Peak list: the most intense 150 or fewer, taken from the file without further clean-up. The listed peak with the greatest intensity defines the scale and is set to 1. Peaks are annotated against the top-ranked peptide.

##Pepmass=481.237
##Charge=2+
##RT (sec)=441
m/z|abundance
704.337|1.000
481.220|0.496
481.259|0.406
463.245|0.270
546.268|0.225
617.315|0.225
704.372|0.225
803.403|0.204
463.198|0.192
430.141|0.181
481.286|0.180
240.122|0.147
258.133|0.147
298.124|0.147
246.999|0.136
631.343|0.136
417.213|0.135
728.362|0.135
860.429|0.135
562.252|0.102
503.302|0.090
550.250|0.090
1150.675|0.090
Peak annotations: 546.268: y4, 704.337: y6, 803.403: y7, 860.429: y8
Candidate: TGVSAEQNR (confidence 99%)
Elemental formula: C37H64N14O16; Calculated mass: 960.4625 Da; Intensity explained: 31%; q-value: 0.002; Residues whose order the peaks leave open: S4-A5, E6-R9

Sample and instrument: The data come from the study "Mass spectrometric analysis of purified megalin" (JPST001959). This one is from Rattus rattus. The proteins underwent trypsin digestion. The instrument used was TripleTOF 5600.